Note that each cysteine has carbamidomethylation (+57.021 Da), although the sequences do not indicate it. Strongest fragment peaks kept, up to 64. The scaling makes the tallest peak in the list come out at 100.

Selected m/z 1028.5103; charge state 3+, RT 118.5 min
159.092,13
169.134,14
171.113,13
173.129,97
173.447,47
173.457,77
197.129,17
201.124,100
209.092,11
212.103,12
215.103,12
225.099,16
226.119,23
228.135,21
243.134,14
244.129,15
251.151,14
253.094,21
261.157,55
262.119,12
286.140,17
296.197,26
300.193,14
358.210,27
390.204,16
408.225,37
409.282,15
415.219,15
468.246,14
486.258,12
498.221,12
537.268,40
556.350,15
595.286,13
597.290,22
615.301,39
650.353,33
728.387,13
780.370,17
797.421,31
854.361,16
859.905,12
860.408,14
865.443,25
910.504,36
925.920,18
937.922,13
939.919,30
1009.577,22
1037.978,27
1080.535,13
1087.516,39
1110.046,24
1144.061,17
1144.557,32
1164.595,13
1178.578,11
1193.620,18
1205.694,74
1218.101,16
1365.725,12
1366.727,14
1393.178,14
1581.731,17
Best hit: SLVDAEIHSQIEGSDHCPVVLFLEFNK
Conf.: high, 99%
Modified residues: only the fixed ones
Precursor mass error: +0.7 ppm
Backbone bonds with an ion: 19 of 26
Protein: Exodeoxyribonuclease III (xth, D5RE30)
Organism: Fusobacterium nucleatum
Neutral mass: 3082.509 Da
Residues the ladder does not order: S1-L2, S9-Q10, E12-D15, P18-V19, N26-K27
Peak assignments: 169.134 int(PV-CO), 173.129 a2, 197.129 int(PV), 201.124 b2, 215.103 int(VD), 225.099 int(HS), 243.134 int(EI), 244.129 y2-NH3, 251.151 int(IH), 253.094 int(DH), 261.157 y2, 262.119 int(FN), 286.140 int(VDA), 296.197 int(PVV), 300.193 b3, 390.204 int(FLE), 408.225 y3, 409.282 int(PVVL), 415.219 b4, 468.246 b5-H2O, 486.258 b5, 537.268 y4, 556.350 int(PVVLF), 597.290 b6-H2O, 615.301 b6, 650.353 y5, 728.387 b7, 797.421 y6, 859.905 b16++, 860.408 b16++ iso1, 865.443 b8, 910.504 y7, 939.919 b17++, 1009.577 y8, 1037.978 b19++, 1080.535 b10, 1087.516 b20++, 1110.046 y19++, 1144.061 b21++, 1144.557 b21++ iso1, 1178.578 y20++, 1193.620 b11, 1205.694 y10, 1365.725 y11, 1366.727 y11 iso1, 1581.731 b15

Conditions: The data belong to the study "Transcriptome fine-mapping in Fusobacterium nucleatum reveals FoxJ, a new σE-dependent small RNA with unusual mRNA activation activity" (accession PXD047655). Taxonomy: Fusobacterium nucleatum subsp. nucleatum ATCC 23726. The proteins underwent trypsin digestion. Note that the data were acquired on Orbitrap Fusion with HCD fragmentation.